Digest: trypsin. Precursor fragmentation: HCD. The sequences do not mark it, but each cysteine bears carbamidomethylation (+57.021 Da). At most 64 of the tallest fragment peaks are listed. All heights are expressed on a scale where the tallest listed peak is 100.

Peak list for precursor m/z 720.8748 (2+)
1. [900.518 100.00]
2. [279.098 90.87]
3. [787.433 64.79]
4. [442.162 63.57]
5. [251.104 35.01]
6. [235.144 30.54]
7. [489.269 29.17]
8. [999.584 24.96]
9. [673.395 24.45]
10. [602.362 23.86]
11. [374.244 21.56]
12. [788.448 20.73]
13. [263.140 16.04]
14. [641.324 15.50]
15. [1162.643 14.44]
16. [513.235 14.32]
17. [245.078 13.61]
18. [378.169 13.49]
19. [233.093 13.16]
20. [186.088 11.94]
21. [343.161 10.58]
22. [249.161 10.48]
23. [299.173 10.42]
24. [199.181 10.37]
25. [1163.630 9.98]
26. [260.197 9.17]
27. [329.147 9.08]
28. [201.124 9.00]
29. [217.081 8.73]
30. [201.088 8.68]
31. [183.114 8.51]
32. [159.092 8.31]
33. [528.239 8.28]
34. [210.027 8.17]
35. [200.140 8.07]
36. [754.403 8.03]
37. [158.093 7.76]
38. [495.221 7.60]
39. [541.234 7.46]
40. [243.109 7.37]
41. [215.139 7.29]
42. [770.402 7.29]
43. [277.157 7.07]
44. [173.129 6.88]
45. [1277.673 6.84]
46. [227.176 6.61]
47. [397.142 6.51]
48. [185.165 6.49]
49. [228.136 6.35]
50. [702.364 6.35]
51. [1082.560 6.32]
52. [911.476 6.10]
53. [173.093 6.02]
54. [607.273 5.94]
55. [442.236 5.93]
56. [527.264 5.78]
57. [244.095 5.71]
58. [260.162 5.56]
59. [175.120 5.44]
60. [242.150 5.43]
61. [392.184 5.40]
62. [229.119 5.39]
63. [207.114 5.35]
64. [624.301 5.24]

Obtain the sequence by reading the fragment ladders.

The precursor, m/z 720.8748 with charge state 2+, has neutral mass 1439.735 Da.

y series, C-terminal residue first, counted from water plus a proton (19.018):
y2 260.197: +241.179 = tentatively K + L/I, order unknown
y3 374.244: +114.047 = N
y4 489.269: +115.025 = D
y5 602.362: +113.093 = L/I
y6 673.395: +71.033 = A
y7 787.433: +114.038 = N
y8 900.518: +113.085 = L/I
y9 999.584: +99.066 = V
y10 1162.643: +163.059 = Y
y11 1277.673: +115.030 = D
From the last y ion up to MH+: 163.07 = Y

b ladder (N-terminus first), start = proton (1.007):
b2 279.098: +278.091 = tentatively D + Y, or F + M, or M + M(+15.99), order unknown
b3 442.162: +163.064 = Y
b4 541.234: +99.072 = V

These steps get as far as YDYVLNALDN{241.179}, leaving the gaps open. L is written for L/I.

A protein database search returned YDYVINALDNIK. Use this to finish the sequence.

Gap 241.179 -> IK (241.179)
The peptide's calculated mass is 1439.730 Da.

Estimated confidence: 99%
Labelled peaks:
- y8, 900.518
- b2, 279.098
- y7, 787.433
- b3, 442.162
- a2, 251.104
- internal-YV-CO, 235.144
- y4, 489.269
- y9, 999.584
- y6, 673.395
- y5, 602.362
- y3, 374.244
- internal-YV, 263.140
- y10, 1162.643
- a4, 513.235
- internal-DYV, 378.169
- internal-NA, 186.088
- internal-LDN, 343.161
- internal-INA, 299.173
- y2, 260.197
- internal-LD-CO, 201.124
- internal-IN-CO, 200.140
- internal-NA-CO, 158.093
- b4, 541.234
- y7-NH3, 770.402
- y11, 1277.673
- internal-IN, 228.136
- internal-LD, 229.119